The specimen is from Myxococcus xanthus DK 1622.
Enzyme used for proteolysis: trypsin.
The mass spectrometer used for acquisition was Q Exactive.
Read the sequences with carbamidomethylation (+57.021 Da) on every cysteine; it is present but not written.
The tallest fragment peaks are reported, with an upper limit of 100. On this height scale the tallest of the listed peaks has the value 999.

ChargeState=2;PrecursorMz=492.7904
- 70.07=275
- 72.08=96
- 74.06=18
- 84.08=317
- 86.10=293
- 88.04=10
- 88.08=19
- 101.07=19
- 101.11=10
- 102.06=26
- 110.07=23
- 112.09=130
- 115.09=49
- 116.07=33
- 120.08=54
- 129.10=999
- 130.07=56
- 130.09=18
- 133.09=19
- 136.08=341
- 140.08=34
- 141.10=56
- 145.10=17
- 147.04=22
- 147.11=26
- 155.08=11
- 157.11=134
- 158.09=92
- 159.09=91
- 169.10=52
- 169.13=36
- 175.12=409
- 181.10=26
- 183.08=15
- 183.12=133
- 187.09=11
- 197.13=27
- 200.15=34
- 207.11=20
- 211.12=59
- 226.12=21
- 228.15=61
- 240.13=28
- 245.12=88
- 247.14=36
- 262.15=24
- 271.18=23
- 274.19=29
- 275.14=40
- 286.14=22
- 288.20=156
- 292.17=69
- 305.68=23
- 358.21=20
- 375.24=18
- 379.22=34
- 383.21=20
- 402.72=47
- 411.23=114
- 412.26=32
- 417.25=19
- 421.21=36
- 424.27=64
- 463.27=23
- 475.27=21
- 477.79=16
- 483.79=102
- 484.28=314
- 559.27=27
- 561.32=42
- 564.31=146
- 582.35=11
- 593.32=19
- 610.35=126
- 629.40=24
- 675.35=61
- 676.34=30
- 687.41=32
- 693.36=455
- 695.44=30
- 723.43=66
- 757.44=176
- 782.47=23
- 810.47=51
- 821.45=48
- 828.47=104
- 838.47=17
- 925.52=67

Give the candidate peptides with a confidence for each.
RAPVWISR 0.99

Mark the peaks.
y1 (175.12); precursor-NH3^2 (484.28); imm(L/I) (86.10); imm(P) (70.07); y6 (757.44); y1-H2O (157.11); imm(R-NH3) (112.09); b5 (610.35); y7 (828.47); precursor-H2O^2 (483.79); imm(V) (72.08); y1-NH3 (158.09); imm(W) (159.09); y2-NH3 (245.12); b6 (723.43); b4 (424.27); b2 (228.15); b2-NH3 (211.12); b7 (810.47); y4 (561.32); y6^2 (379.22); a2 (200.15); a6 (695.44); y2 (262.15); a7 (782.47); b5^2 (305.68); y3-NH3 (358.21); internal PVW (383.21); b5-NH3 (593.32); y3 (375.24); a5 (582.35)

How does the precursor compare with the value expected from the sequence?
Error in ppm: -0.2 (calculated m/z 492.7905).

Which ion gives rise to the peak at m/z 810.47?
The signal at m/z 810.47 corresponds to b7, namely the first 7 residues (RAPVWIS), charge 1+.

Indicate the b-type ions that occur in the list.
b2, b4, b5, b6 and b7.

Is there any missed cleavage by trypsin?
1 left uncut: after R1.